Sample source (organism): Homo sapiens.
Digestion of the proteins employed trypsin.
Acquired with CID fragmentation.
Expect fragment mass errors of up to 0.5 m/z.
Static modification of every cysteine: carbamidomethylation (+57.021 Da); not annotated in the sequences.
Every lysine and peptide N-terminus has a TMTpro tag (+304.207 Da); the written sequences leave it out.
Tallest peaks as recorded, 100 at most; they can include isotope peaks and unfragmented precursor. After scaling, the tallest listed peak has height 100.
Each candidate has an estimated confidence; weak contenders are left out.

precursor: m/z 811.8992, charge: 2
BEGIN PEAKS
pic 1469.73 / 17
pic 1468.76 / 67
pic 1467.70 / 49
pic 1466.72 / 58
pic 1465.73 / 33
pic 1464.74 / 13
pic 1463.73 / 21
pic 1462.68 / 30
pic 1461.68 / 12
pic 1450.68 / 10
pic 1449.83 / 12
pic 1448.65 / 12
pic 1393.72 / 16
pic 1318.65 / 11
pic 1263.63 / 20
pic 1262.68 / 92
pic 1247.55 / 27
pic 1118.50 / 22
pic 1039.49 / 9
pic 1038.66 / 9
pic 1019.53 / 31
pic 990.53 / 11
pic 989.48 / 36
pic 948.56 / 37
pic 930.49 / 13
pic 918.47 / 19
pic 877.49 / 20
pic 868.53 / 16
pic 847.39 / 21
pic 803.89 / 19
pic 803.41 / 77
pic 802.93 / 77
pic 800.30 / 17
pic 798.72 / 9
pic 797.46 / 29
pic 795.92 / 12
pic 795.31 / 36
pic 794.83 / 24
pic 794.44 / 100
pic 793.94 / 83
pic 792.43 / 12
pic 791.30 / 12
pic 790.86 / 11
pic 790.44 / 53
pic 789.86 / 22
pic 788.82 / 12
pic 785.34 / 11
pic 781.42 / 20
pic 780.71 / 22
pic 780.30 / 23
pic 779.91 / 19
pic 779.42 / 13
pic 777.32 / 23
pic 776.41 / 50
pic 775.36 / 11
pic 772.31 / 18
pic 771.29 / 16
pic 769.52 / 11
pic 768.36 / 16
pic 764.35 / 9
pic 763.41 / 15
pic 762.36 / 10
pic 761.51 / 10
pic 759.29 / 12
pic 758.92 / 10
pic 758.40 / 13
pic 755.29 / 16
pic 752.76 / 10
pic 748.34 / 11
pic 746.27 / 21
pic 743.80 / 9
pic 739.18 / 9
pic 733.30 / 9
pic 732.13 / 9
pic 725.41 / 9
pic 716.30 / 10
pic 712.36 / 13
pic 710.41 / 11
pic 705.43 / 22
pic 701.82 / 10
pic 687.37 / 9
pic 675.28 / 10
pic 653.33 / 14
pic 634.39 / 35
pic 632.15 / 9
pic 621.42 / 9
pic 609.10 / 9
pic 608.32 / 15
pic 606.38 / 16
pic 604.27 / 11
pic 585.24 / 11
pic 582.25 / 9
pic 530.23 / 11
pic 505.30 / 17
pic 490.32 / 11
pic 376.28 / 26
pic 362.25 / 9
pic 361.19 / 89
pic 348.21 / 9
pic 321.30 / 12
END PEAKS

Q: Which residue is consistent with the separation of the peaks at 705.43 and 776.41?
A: A gap of 70.98 fits alanine (A), residue mass 71.04.

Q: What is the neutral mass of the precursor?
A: A neutral mass of 1621.784 Da follows from (m/z − 1.00728) × 2.

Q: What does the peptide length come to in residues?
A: 14 residues long.

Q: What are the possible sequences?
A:
#1 AEEAATAAGADGER [0.99]

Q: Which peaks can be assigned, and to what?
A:
348.21 a1
361.19 y3
362.25 y3 iso1
376.28 b1
505.30 b2
530.23 y5-NH3
604.27 y6
606.38 a3
634.39 b3
675.28 y7
687.37 b4-H2O
705.43 b4
746.27 y8
748.34 a5
758.40 b5-H2O
776.41 b5
777.32 b5 iso1
802.93 precursor-H2O(2+)
847.39 y9
877.49 b6
918.47 y10
930.49 b7-H2O
948.56 b7
989.48 y11
990.53 y11 iso1
1019.53 b8
1118.50 y12
1247.55 y13
1262.68 b11
1263.63 b11 iso1
1448.65 b13
1449.83 b13 iso1